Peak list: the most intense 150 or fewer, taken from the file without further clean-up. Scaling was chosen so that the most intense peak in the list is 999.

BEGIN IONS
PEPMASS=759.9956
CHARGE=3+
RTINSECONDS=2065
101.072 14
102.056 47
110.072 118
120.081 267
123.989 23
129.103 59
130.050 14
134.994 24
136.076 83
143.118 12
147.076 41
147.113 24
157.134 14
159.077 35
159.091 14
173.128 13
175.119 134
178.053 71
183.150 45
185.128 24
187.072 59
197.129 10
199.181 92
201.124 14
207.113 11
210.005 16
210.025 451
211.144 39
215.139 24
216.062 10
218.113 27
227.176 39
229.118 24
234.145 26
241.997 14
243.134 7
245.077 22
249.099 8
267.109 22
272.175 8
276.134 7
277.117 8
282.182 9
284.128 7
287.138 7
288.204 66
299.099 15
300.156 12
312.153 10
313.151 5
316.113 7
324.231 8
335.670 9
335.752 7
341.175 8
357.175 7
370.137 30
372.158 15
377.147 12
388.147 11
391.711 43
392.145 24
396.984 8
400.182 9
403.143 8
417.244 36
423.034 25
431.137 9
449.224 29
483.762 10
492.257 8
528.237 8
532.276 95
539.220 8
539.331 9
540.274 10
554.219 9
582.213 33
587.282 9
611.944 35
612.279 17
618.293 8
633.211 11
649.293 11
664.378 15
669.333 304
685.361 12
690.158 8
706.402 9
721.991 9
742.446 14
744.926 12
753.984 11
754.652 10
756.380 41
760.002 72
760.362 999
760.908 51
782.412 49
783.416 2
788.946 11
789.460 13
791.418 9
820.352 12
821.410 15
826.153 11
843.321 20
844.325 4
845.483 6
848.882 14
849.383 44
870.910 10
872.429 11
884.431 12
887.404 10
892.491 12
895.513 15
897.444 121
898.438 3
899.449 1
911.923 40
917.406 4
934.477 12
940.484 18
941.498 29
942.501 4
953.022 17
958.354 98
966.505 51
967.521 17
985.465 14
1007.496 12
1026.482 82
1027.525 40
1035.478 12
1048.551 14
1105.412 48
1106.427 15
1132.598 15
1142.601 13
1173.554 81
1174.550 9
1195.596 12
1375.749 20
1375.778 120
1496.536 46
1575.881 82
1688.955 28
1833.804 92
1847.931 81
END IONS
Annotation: Imm-E = 102.056, Imm-H = 110.072, Imm-F = 120.081, a2 = 159.077, y1 = 175.119, b2 = 187.072, int(DI-CO) = 201.124, int(EL-CO) = 215.139, int(DI) = 229.118, int(EL) = 243.134, int(ED) = 245.077, int(EH-H2O) = 249.099, int(EH) = 267.109, int(FE) = 277.117, y2 = 288.204, b3 = 316.113, int(FND) = 377.147, y6²⁺ = 391.711, int(FED) = 392.145, y3 = 417.244, y7²⁺ = 449.224, y4 = 532.276, a5 = 554.219, b5 = 582.213, y9²⁺ = 587.282, y5 = 669.333, precursor-H2O³⁺ = 753.984, y6 = 782.412, y6 iso1 = 783.416, b7 = 843.321, b7 iso1 = 844.325, y13²⁺ = 848.882, y7 = 897.444, y14²⁺ = 917.406, b8 = 958.354, y8 = 1026.482, b9 = 1105.412, y9 = 1173.554, y9 iso1 = 1174.550, b12 = 1496.536, y14 = 1833.804
Suggested sequence: DAEEHFNDFFEDIHDELR
Confidence: 99%
Molecular formula: C100H136N26O36 | Calculated monoisotopic mass: 2276.9611 Da | Cleavages seen: 15 of 17 | Protein: Zinc finger domain containing protein (ACA1_360050, L8HCR8) | Stretches of unproven order: D1-A2, F6-N7

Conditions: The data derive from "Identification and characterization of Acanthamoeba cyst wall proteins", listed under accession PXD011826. Taxonomy: Acanthamoeba castellanii str. Neff. Sample conditions: strain: Neff; material: purified mature cyst walls. Protease used: trypsin.